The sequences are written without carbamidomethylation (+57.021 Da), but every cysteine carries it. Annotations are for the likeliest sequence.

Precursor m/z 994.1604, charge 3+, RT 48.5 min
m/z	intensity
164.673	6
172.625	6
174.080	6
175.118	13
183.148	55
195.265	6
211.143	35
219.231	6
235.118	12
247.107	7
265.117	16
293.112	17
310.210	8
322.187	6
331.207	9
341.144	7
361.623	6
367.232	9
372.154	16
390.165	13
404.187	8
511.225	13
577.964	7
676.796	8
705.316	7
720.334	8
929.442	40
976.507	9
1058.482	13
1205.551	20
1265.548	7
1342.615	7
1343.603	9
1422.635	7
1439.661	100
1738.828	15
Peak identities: {"y1 +R": 175.118, "y3 +ND": 404.187, "y7": 929.442, "y8 +E": 1058.482, "y9 +F": 1205.551, "y10 +H": 1342.615, "y11 +P": 1439.661, "y11++": 720.334, "b2 +EY": 293.112, "b3 +P": 390.165, "y11-NH3": 1422.635, "b3-H2O": 372.154, "a2": 265.117, "internal PI-CO": 183.148, "internal PI": 211.143, "internal PH": 235.118, "internal PIV": 310.210, "internal PIVG": 367.232, "internal PHFE": 511.225}
Best hit: EYPIVGILDSGVANIPHFEPWLENDR - 0.90
Formula: C137H202N34O41; Calculated mass: 2979.4767 Da; Error: -5.8 ppm; Intensity explained: 77%; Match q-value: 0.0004; Protein: Peptidase S8/S53 domain-containing protein (Fjoh_3058, A5FFE9); Species: Flavobacterium johnsoniae; Observed mass: 2979.459 Da; Residues the ladder does not order: E1-Y2, I4-I15, P20-E23, N24-D25

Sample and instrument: The biological material was derived from Flavobacterium johnsoniae UW101. Experimental condition: strain: UW101; material: soluble fraction; extract: SDS-PAGE gel bands, trypsin digest. Proteins were subjected to digestion with trypsin. Acquisition instrument: Orbitrap Fusion Lumos.